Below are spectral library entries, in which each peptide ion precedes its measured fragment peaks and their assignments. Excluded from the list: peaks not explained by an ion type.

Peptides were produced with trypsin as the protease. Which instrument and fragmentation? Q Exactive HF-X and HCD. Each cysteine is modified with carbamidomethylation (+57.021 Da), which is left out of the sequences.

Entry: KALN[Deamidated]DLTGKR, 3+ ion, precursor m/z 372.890
175.121 : 721 = y1
183.114 : 208 = b2-NH3
231.148 : 412 = y4^2+
287.693 : 341 = y5^2+
360.239 : 878 = y3
367.216 : 459 = parent-NH3^3+
402.719 : 581 = y7^2+
459.263 : 347 = y8^2+
461.290 : 1000 = y4
526.255 : 326 = b5-NH3
543.284 : 445 = b5
804.428 : 723 = y7
Confidence in the match: very strong, 98%

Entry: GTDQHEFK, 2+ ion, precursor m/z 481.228
101.073 : 70 = Imm-Q
101.109 : 54 = Imm-K
102.057 : 66 = Imm-E
110.073 : 283 = Imm-H
120.083 : 148 = Imm-F
129.104 : 1000 = y1-H2O
130.088 : 324 = y1-NH3
131.083 : 230 = a2
141.068 : 128 = b2-H2O
147.115 : 518 = y1
159.079 : 164 = b2
256.096 : 102 = b3-H2O
294.186 : 290 = y2
335.674 : 51 = y5-H2O^2+
336.166 : 87 = y5-NH3^2+
381.154 : 65 = int DQH
402.192 : 103 = y6^2+
405.220 : 92 = y3-H2O
423.229 : 80 = y3
452.717 : 105 = y7^2+
472.222 : 105 = parent-H2O^2+
510.199 : 98 = int DQHE
560.291 : 165 = y4
668.268 : 103 = b6
670.344 : 47 = y5-H2O
671.322 : 114 = y5-NH3
688.351 : 79 = y5
803.379 : 224 = y6
Confidence in the match: very strong, 99%